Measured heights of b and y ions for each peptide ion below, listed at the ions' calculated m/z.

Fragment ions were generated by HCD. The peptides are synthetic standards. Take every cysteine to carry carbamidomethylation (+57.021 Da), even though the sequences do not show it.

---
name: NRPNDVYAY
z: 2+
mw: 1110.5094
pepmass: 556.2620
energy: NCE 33
data:
  - [182.081, 0.75, "y1"]
  - [253.118, 0.32, "y2"]
  - [271.151, 0.08, "b2"]
  - [299.141, 0.09, "b5^2+"]
  - [348.675, 0.04, "b6^2+"]
  - [416.182, 0.02, "y3"]
  - [430.206, 0.03, "b7^2+"]
  - [482.247, 0.01, "b4"]
  - [597.274, 0.98, "b5"]
  - [696.342, 1.00, "b6"]
  - [859.406, 0.72, "b7"]
  - [930.443, 0.35, "b8"]

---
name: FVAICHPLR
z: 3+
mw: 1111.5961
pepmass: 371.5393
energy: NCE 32
data:
  - [175.119, 0.40, "y1"]
  - [247.144, 0.09, "b2"]
  - [261.661, 0.14, "y4^2+"]
  - [288.203, 0.07, "y2"]
  - [318.181, 0.02, "b3"]
  - [341.676, 0.41, "y5^2+"]
  - [385.256, 0.99, "y3"]
  - [398.218, 0.16, "y6^2+"]
  - [433.737, 0.20, "y7^2+"]
  - [483.271, 0.03, "y8^2+"]
  - [522.315, 0.63, "y4"]
  - [682.345, 1.00, "y5"]
  - [795.429, 0.15, "y6"]
  - [866.466, 0.06, "y7"]

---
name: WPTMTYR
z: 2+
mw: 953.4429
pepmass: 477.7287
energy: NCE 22
data:
  - [175.119, 0.04, "y1"]
  - [284.139, 0.20, "b2"]
  - [336.163, 0.02, "y5^2+"]
  - [338.182, 0.03, "y2"]
  - [384.689, 0.71, "y6^2+"]
  - [385.187, 0.22, "b3"]
  - [439.230, 0.12, "y3"]
  - [570.270, 0.26, "y4"]
  - [671.318, 0.55, "y5"]
  - [768.371, 1.00, "y6"]

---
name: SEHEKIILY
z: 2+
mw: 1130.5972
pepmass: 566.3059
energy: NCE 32
data:
  - [182.081, 0.59, "y1"]
  - [217.082, 0.11, "b2"]
  - [295.165, 0.59, "y2"]
  - [354.141, 0.32, "b3"]
  - [362.685, 0.21, "b6^2+"]
  - [408.249, 0.01, "y3"]
  - [419.227, 0.36, "b7^2+"]
  - [458.269, 0.34, "y7^2+"]
  - [475.769, 0.15, "b8^2+"]
  - [483.183, 0.44, "b4"]
  - [611.278, 0.50, "b5"]
  - [649.428, 0.04, "y5"]
  - [724.362, 1.00, "b6"]
  - [778.471, 0.06, "y6"]
  - [837.446, 0.88, "b7"]
  - [915.530, 0.05, "y7"]
  - [950.531, 0.13, "b8"]